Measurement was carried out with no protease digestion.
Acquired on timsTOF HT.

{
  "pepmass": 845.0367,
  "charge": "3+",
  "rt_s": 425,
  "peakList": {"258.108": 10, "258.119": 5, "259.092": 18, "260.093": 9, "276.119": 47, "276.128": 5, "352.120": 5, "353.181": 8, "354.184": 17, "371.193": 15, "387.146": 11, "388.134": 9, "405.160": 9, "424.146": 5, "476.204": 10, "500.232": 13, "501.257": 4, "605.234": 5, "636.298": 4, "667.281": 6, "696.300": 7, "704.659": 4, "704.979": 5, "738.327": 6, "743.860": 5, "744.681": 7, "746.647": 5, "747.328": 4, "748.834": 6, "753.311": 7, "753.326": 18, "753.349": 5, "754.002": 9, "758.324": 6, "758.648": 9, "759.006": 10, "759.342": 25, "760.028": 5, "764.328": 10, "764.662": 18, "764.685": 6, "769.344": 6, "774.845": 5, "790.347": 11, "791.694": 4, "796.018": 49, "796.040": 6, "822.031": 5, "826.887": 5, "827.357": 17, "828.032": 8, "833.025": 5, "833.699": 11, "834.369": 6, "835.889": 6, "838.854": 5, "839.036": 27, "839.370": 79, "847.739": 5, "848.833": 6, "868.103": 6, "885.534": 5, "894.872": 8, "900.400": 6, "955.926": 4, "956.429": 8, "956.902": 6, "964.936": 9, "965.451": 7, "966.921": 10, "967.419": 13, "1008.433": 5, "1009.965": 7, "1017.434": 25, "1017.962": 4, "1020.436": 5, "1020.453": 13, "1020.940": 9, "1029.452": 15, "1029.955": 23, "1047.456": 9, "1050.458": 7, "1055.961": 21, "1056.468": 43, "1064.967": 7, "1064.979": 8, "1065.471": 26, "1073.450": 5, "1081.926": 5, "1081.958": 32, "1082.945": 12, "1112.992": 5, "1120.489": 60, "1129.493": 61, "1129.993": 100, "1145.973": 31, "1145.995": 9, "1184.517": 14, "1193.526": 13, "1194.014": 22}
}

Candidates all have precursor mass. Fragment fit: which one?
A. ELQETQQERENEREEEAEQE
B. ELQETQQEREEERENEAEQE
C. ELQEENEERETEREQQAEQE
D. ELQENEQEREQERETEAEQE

A.

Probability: 99%
Annotated peaks: 276.119 -> y2 | 405.160 -> y3 | 476.204 -> y4 | 605.234 -> y5 | 838.854 -> y13++ | 966.921 -> y15++ | 1017.434 -> y16++ | 1081.958 -> y17++ | 1145.995 -> y18++ | 764.328 -> y18+++ | 371.193 -> b3 | 500.232 -> b4 | 636.298 -> b10++ | 835.889 -> b13++ | 900.400 -> b14++ | 964.936 -> b15++ | 1029.452 -> b16++ | 1064.967 -> b17++ | 1129.493 -> b18++ | 1193.526 -> b19++ | 258.108 -> y2-H2O | 259.092 -> y2-NH3 | 387.146 -> y3-H2O | 388.134 -> y3-NH3 | 1008.433 -> y16-H2O++ | 1073.450 -> y17-NH3++ | 1194.014 -> y19-NH3++ | 353.181 -> b3-H2O | 748.834 -> b12-H2O++ | 826.887 -> b13-H2O++ | 955.926 -> b15-H2O++ | 956.429 -> b15-NH3++ | 1020.453 -> b16-H2O++ | 1020.940 -> b16-NH3++ | 1055.961 -> b17-H2O++ | 1056.468 -> b17-NH3++ | 1120.489 -> b18-H2O++ | 1184.517 -> b19-H2O++ | 839.036 -> prec-H2O+++ | 839.370 -> prec-NH3+++ | 764.662 -> y18+++ isotope | 967.419 -> y15++ isotope | 1029.955 -> b16++ isotope | 1129.993 -> b18++ isotope